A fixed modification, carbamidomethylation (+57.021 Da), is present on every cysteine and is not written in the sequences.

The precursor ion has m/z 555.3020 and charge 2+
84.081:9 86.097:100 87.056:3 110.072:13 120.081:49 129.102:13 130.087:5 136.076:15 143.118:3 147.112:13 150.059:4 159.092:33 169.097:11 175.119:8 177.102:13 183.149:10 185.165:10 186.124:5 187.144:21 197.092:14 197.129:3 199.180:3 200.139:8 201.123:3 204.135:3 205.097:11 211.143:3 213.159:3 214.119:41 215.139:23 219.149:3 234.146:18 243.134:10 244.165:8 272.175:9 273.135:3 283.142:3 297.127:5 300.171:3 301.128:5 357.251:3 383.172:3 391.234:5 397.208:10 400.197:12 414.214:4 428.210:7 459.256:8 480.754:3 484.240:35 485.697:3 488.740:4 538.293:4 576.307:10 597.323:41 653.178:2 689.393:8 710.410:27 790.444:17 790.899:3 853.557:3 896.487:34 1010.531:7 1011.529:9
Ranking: {"VNWLISYSK": "99%"}
PTMs: none | Formula: C53H80N12O14 | Theoretical neutral mass: 1108.5917 Da | Precursor mass error: -2.0 ppm | Cleavages seen: 8 of 8 | From protein: V-type proton ATPase catalytic subunit A (ATP6V1A, P38606)
Identified fragments:
84.081 9 imm K-NH3
86.097 100 imm L/I
87.056 3 imm N
110.072 13 ?
120.081 49 ?
129.102 13 y1-H2O
130.087 5 y1-NH3
136.076 15 imm Y
143.118 3 ?
147.112 13 y1
150.059 4 ?
159.092 33 imm W
169.097 11 ?
175.119 8 ?
177.102 13 ?
183.149 10 ?
185.165 10 ?
186.124 5 a2
187.144 21 ?
197.092 14 b2-NH3
197.129 3 ?
199.180 3 ?
200.139 8 ?
201.123 3 internal-IS
204.135 3 ?
205.097 11 ?
211.143 3 ?
213.159 3 ?
214.119 41 b2
215.139 23 ?
219.149 3 ?
234.146 18 y2
243.134 10 ?
244.165 8 ?
272.175 9 internal-WL-CO
273.135 3 internal-NW-CO
283.142 3 ?
297.127 5 ?
300.171 3 internal-WL
301.128 5 internal-NW
357.251 3 ?
383.172 3 b3-NH3
391.234 5 ?
397.208 10 y3
400.197 12 b3
414.214 4 internal-NWL
428.210 7 ?
459.256 8 ?
480.754 3 ?
484.240 35 y4
485.697 3 ?
488.740 4 ?
538.293 4 ?
576.307 10 ?
597.323 41 y5
653.178 2 ?
689.393 8 ?
710.410 27 y6
790.444 17 ?
790.899 3 ?
853.557 3 ?
896.487 34 y7
1010.531 7 y8
1011.529 9 y8 13C

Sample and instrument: Source species: Homo sapiens. Sample details: run type: fraction series; strain: Hep3B; material: cells; health: hepatocellular carcinoma; method: Q Exactive, data-dependent LC-MS/MS; fraction: fraction 17. The data were collected using HCD fragmentation.